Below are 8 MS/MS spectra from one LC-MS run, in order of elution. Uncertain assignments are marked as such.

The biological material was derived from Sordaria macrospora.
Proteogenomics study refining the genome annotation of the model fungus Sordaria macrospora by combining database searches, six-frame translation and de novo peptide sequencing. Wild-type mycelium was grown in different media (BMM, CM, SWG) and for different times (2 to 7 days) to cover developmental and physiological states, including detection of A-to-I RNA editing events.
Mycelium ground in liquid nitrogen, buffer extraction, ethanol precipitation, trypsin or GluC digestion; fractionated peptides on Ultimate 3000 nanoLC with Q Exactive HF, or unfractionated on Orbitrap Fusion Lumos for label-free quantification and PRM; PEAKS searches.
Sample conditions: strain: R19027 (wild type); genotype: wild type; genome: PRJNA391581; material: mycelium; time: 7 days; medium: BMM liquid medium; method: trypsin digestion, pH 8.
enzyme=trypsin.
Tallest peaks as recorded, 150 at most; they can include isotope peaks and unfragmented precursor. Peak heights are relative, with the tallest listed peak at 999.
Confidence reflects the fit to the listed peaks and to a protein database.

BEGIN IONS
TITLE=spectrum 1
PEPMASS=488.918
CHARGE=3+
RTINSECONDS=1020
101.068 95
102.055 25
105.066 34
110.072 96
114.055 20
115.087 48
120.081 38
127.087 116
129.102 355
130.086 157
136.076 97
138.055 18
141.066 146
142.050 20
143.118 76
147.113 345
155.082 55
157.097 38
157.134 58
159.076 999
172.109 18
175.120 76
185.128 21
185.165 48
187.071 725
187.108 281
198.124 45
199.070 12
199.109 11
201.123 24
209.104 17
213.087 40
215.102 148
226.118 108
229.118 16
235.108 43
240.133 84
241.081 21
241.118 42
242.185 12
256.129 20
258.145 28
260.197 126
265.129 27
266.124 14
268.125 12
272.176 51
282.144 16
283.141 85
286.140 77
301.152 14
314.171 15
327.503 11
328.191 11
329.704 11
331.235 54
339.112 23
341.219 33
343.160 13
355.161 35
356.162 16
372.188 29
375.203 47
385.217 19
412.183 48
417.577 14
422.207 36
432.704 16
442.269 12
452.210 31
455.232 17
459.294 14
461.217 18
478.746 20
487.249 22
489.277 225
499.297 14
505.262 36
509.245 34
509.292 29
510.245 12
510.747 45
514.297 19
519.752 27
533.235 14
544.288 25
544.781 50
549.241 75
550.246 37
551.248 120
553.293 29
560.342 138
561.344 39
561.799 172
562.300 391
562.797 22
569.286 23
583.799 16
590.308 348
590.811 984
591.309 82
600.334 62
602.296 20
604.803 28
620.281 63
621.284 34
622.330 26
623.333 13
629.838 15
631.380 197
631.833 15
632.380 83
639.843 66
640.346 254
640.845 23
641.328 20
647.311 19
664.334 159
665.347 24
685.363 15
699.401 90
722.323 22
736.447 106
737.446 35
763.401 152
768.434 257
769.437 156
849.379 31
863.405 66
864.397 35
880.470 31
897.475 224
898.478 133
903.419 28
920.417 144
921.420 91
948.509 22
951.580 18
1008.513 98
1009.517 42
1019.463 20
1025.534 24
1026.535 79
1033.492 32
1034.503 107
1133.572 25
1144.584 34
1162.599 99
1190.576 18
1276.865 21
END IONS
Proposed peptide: DAVGPQEHATQALK
Match confidence: 99%
Explained intensity: 50%
Measured neutral mass: 1463.732 Da
Fragment assignments:
102.055,imm. E
110.072,imm. H
127.087,int(GP-CO)
129.102,y_1-H2O
130.086,y_1-NH3
147.113,y_1
155.082,int(GP)
157.097,int(VG)
157.134,int(AL-CO)
159.076,a_2
185.128,int(AL)
187.071,b_2
198.124,int(PQ-CO)
209.104,int(HA)
226.118,int(PQ)
242.185,y_2-H2O
258.145,a_3
260.197,y_2
268.125,b_3-H2O
283.141,int(GPQ)
286.140,b_3
301.152,int(ATQ)
331.235,y_3
343.160,b_4
355.161,int(PQE)
356.162,int(PQE) iso1
372.188,int(ATQA)
412.183,int(GPQE)
422.207,b_5-H2O
442.269,y_4-NH3
459.294,y_4
551.248,b_6-NH3
553.293,y_10-NH3 2+
560.342,y_5
561.344,y_5 iso1
561.799,y_10 2+
590.308,y_11 2+
631.380,y_6
632.380,y_6 iso1
639.843,y_12 2+
768.434,y_7
769.437,y_7 iso1
897.475,y_8
898.478,y_8 iso1
1008.513,y_9-NH3
1009.517,y_9-NH3 iso1
1025.534,y_9
1162.599,y_11-NH3

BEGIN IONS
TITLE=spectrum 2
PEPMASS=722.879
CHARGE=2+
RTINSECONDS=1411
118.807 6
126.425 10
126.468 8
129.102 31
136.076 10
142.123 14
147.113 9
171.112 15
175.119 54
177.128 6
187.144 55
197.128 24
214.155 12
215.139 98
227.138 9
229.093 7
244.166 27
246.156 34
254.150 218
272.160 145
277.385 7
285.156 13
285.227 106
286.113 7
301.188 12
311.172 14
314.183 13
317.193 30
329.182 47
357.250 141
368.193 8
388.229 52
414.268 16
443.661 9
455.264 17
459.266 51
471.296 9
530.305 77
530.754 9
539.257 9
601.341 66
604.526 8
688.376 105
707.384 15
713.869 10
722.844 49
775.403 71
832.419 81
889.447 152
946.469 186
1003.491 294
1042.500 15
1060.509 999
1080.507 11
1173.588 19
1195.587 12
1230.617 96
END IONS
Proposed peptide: ITGIGGGGGSSAAAAAAR
Match confidence: 99%
Explained intensity: 84%
Measured neutral mass: 1443.743 Da
Fragment assignments:
171.112,int(GI)
175.119,y_1
187.144,a_2
197.128,b_2-H2O
215.139,b_2
229.093,int(GGGG)
244.166,a_3
246.156,y_2
254.150,b_3-H2O
272.160,b_3
285.156,int(GIGG)
317.193,y_3
329.182,int(TGIG)
388.229,y_4
459.266,y_5
530.305,y_6
530.754,y_14 2+
601.341,y_7
688.376,y_8
713.869,precursor-H2O 2+
775.403,y_9
832.419,y_10
889.447,y_11
946.469,y_12
1003.491,y_13
1042.500,y_14-H2O
1060.509,y_14
1173.588,y_15
1230.617,y_16

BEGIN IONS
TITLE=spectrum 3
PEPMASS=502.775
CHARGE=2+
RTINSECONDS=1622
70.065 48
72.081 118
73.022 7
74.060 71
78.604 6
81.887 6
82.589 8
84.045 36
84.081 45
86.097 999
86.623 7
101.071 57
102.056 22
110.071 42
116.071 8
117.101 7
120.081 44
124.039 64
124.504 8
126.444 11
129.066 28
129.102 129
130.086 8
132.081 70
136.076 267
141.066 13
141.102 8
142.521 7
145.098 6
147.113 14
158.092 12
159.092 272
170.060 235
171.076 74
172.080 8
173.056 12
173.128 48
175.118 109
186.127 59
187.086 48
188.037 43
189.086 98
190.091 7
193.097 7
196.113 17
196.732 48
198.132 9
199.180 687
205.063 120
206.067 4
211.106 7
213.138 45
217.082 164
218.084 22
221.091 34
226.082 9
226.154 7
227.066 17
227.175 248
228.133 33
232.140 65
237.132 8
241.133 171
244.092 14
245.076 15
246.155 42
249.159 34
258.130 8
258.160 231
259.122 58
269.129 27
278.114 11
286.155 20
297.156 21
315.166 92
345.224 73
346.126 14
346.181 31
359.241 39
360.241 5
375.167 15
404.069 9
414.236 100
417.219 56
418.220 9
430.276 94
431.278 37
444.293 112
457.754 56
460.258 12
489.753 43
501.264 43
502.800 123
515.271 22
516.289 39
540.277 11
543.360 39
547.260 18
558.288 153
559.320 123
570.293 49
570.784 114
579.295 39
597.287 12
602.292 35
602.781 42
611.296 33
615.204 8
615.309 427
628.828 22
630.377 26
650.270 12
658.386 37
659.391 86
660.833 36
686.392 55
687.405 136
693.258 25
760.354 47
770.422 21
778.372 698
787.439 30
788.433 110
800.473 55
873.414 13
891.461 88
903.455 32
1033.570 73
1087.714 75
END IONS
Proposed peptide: ILYGGSVN[-17.0265]AK
Match confidence: 75%
Other possibilities: another sequence or form (25%)
Measured neutral mass: 1003.535 Da
Fragment assignments:
72.081,imm. V
84.081,imm. K-NH3
86.097,imm. L/I
129.102,y_1-H2O
130.086,y_1-NH3
136.076,imm. Y
147.113,y_1
193.097,int(YG-CO)
199.180,a_2
221.091,int(YG)
227.175,b_2
278.114,int(YGG)
297.156,y_3-H2O
315.166,y_3
414.236,y_4
540.277,y_6-H2O
558.288,y_6
615.309,y_7
760.354,y_8-H2O
778.372,y_8
891.461,y_9

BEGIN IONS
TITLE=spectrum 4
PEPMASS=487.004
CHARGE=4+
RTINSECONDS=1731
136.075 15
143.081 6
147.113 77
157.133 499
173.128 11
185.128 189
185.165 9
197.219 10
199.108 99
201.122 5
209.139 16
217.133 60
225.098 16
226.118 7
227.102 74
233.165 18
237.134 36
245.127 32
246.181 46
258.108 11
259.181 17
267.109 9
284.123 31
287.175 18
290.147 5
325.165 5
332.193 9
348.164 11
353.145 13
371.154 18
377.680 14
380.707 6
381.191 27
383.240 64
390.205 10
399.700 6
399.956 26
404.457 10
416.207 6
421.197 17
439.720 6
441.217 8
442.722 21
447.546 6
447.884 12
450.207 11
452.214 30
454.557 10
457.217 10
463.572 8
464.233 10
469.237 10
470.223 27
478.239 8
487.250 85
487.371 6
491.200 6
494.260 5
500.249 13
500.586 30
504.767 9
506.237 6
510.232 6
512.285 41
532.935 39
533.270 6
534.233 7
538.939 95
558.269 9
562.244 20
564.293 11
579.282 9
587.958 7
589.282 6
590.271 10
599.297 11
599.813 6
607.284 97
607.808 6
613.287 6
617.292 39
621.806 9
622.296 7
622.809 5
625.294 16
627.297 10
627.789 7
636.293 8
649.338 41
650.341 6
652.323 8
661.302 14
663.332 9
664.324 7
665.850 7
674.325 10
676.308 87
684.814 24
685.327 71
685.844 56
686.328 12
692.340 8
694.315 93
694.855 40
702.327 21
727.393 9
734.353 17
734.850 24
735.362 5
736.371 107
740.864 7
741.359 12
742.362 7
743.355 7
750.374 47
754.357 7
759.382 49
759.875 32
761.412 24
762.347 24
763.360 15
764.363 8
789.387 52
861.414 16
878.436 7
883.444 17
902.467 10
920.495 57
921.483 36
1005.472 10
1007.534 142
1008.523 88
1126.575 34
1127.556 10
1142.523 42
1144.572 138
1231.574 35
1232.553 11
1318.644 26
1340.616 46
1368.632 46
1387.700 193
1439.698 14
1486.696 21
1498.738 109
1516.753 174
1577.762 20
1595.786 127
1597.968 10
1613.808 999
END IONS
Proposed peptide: AIFPEGSVHSLASHEHVK
Match confidence: 99%
Explained intensity: 65%
Measured neutral mass: 1943.987 Da
Fragment assignments:
147.113,y_1
157.133,a_2
173.128,int(SL-CO)
185.128,b_2
199.108,int(PE-CO)
201.122,int(SL)
209.139,int(VH-CO)
217.133,int(FP-CO)
225.098,int(HS)
227.102,int(PE)
237.134,int(VH)
245.127,int(FP)
246.181,y_2
267.109,int(HE)
284.123,int(PEG)
332.193,b_3
371.154,int(PEGS)
383.240,y_3
470.223,int(PEGSV)
491.200,int(SHEH)
512.285,y_4
564.293,y_10-NH3 2+
607.284,int(PEGSVH)
649.338,y_5
650.341,y_5 iso1
665.850,y_12 2+
685.844,y_13-NH3 2+
736.371,y_6
750.374,y_14-NH3 2+
789.387,y_7-H2O
902.467,y_8-H2O
920.495,y_8
1007.534,y_9
1126.575,y_10-H2O
1127.556,y_10-NH3
1144.572,y_10
1387.700,y_13
1498.738,y_14-H2O
1516.753,y_14
1595.786,y_15-H2O
1613.808,y_15

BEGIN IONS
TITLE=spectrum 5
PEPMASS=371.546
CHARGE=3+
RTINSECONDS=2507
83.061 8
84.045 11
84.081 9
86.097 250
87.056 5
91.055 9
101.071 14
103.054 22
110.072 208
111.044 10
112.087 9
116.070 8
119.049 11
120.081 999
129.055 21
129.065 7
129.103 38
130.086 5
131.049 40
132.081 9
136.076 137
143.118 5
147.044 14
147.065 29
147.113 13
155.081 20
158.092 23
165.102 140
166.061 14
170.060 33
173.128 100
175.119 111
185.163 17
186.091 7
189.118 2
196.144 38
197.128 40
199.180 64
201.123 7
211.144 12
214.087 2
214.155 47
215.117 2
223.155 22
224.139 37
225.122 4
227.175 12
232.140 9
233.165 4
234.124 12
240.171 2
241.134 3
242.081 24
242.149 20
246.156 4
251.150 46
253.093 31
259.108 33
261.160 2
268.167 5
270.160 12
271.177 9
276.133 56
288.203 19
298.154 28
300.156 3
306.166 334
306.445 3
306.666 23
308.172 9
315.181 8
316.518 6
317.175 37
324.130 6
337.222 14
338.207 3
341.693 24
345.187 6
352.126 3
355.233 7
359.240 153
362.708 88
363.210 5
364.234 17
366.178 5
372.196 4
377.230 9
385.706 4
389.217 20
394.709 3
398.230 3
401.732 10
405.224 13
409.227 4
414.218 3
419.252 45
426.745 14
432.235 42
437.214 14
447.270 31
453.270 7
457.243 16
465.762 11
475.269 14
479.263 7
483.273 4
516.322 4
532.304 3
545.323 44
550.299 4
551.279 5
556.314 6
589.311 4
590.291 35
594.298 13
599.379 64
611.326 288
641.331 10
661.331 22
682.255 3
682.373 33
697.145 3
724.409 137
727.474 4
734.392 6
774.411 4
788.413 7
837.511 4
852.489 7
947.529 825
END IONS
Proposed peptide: FQLLHDALR
Match confidence: 99%
Explained intensity: 57%
Measured neutral mass: 1111.616 Da
Fragment assignments:
84.045,imm. Q-NH3
86.097,imm. L/I
101.071,imm. Q
110.072,imm. H
112.087,imm. R-NH3
120.081,imm. F
158.092,y_1-NH3
175.119,y_1
199.180,int(LL-CO)
214.155,int(QL-CO)
223.155,int(LH-CO)
227.175,int(LL)
242.149,int(QL)
251.150,int(LH)
253.093,int(HD)
259.108,b_2-NH3
271.177,y_2-NH3
276.133,b_2
288.203,y_2
300.156,int(DAL)
306.166,y_5 2+
306.666,y_5 2+ iso1
324.130,int(HDA)
355.233,int(QLL)
359.240,y_3
362.708,y_6 2+
363.210,y_6 2+ iso1
364.234,int(LLH)
366.178,int(LHD)
389.217,b_3
419.252,y_7 2+
437.214,int(LHDA)
457.243,y_4-NH3
479.263,int(LLHD)
594.298,y_5-NH3
611.326,y_5
724.409,y_6

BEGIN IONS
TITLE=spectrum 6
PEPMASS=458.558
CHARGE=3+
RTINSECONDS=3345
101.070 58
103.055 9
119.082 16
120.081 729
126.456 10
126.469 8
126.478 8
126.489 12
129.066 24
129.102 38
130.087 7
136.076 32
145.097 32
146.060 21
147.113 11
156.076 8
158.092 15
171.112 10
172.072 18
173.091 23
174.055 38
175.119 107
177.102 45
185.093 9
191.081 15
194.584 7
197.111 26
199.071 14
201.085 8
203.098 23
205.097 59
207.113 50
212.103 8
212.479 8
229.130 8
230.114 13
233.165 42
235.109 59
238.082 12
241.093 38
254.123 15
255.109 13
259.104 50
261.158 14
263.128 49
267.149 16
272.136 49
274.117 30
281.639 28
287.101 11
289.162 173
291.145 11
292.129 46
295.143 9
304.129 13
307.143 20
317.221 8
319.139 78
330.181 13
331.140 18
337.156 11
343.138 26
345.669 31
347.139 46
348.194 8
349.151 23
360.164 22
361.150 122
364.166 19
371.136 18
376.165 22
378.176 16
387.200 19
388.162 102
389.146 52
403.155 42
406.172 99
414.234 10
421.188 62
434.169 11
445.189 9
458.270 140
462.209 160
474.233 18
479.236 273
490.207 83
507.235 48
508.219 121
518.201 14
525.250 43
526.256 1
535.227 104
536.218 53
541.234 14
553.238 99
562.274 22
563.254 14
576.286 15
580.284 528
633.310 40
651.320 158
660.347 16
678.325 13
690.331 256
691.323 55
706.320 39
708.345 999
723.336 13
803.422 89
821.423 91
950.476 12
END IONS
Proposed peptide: FGNSFLGATW[+3.9949]NR
Match confidence: 90%
Explained intensity: 77%
Measured neutral mass: 1372.652 Da
Fragment assignments:
101.070,int(GA-CO)
120.081,imm. F
129.066,int(GA)
145.097,int(AT-CO)
158.092,y_1-NH3
171.112,int(LG)
172.072,int(GN)
173.091,int(AT)
175.119,y_1
177.102,a_2
205.097,b_2
207.113,int(SF-CO)
212.103,int(GAT-H2O)
230.114,int(GAT)
233.165,int(FL-CO)
235.109,int(SF)
241.093,int(GNS-H2O)
259.104,int(GNS)
261.158,int(FL)
272.136,y_2-NH3
274.117,int(TW[+3.9949]-H2O)
281.639,y_4-H2O 2+
289.162,y_2
291.145,a_3
292.129,int(TW[+3.9949])
319.139,b_3
330.181,int(SFL-H2O)
331.140,int(NSF-H2O)
345.669,y_6-H2O 2+
348.194,int(SFL)
349.151,int(NSF)
378.176,a_4
388.162,b_4-H2O
389.146,b_4-NH3
406.172,b_4
462.209,y_3-NH3
479.236,y_3
535.227,b_5-H2O
536.218,b_5-NH3
553.238,b_5
562.274,y_4-H2O
563.254,y_4-NH3
576.286,y_10-H2O 2+
580.284,y_4
633.310,y_5-H2O
651.320,y_5
690.331,y_6-H2O
706.320,b_7-NH3
708.345,y_6
803.422,y_7-H2O
821.423,y_7
950.476,y_8-H2O

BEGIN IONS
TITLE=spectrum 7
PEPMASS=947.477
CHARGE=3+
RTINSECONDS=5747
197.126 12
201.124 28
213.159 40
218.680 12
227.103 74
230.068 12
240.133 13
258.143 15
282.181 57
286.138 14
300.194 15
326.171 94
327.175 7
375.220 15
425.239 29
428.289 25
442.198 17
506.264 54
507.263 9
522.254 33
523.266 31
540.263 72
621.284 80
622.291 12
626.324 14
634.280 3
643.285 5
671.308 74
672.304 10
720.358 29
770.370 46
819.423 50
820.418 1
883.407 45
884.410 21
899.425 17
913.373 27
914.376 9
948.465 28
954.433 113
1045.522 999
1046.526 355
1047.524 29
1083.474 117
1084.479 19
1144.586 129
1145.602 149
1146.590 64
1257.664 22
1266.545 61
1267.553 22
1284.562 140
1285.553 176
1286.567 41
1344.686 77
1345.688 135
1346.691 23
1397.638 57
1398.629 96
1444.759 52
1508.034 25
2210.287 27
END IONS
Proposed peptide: GIDAGGHQFAEGSGIVSLVPEVVDMVEK
Match confidence: 99%
Explained intensity: 73%
Measured neutral mass: 2839.409 Da
Fragment assignments:
197.126,int(VP)
201.124,int(SL)
213.159,int(IV)
227.103,int(PE)
258.143,a_3
286.138,b_3
326.171,int(VPE)
327.175,int(VPE) iso1
375.220,y_3
425.239,int(VPEV)
442.198,b_9 2+
506.264,y_4
507.263,y_4 iso1
523.266,y_9 2+
540.263,int(PEVVD)
621.284,y_5
622.291,y_5 iso1
634.280,b_14-NH3 2+
671.308,int(PEVVDM)
720.358,y_6
819.423,y_7
883.407,b_9
884.410,b_9 iso1
954.433,b_10
1045.522,y_9
1046.526,y_9 iso1
1047.524,y_9 iso2
1083.474,b_11
1084.479,b_11 iso1
1144.586,y_10
1257.664,y_11
1266.545,b_14-H2O
1267.553,b_14-H2O iso1
1284.562,b_14
1344.686,y_12
1397.638,b_15

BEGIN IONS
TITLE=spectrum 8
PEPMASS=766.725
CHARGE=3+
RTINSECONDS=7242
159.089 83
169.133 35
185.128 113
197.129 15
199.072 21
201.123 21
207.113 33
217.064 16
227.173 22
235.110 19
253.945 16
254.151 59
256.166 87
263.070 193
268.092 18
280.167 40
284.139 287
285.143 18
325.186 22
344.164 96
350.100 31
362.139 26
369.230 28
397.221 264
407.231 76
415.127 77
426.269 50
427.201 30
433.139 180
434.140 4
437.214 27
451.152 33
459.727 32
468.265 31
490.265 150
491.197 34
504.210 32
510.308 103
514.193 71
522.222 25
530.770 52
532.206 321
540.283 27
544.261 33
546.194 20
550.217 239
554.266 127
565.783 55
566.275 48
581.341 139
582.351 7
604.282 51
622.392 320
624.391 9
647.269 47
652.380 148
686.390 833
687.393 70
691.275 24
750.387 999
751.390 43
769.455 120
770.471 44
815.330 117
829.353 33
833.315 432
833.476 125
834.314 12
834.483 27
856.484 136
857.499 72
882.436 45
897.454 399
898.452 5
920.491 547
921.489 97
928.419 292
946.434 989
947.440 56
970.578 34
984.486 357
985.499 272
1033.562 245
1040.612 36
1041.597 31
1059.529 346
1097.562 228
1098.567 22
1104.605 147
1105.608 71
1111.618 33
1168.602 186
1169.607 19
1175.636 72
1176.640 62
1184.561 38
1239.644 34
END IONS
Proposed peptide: M[+15.9949]DSTVPWIIAAISFPVM[+31.9898]MLK
Match confidence: 45%
Other possibilities: M[+15.9949]DSTVPWIIAAISFPVMM[+31.9898]LK (40%); another sequence or form (15%)
Measured neutral mass: 2297.153 Da
Fragment assignments under the best match:
159.089,imm. W
169.133,int(VP-CO)
185.128,int(IA)
197.129,int(VP)
199.072,b_2-CH4SO
201.123,int(TV)
227.173,int(II)
256.166,int(IAA)
263.070,b_2
284.139,int(PW)
285.143,int(PW) iso1
350.100,b_3
397.221,int(PWI)
433.139,b_4-H2O
434.140,b_4-H2O iso1
451.152,b_4
491.197,int(PVM[+31.9898]M)
510.308,int(PWII)
522.222,a_5
532.206,b_5-H2O
540.283,y_9-H2O 2+
550.217,b_5
554.266,y_4
581.341,int(PWIIA)
604.282,int(PVM[+31.9898]ML)
647.269,b_6
652.380,int(PWIIAA)
750.387,y_6
751.390,y_6 iso1
815.330,b_7-H2O
882.436,b_8-CH4SO
897.454,y_7
898.452,y_7 iso1
928.419,b_8-H2O
946.434,b_8
947.440,b_8 iso1
984.486,y_8
1059.529,b_9
1097.562,y_9
1098.567,y_9 iso1
1168.602,y_10
1169.607,y_10 iso1
1239.644,y_11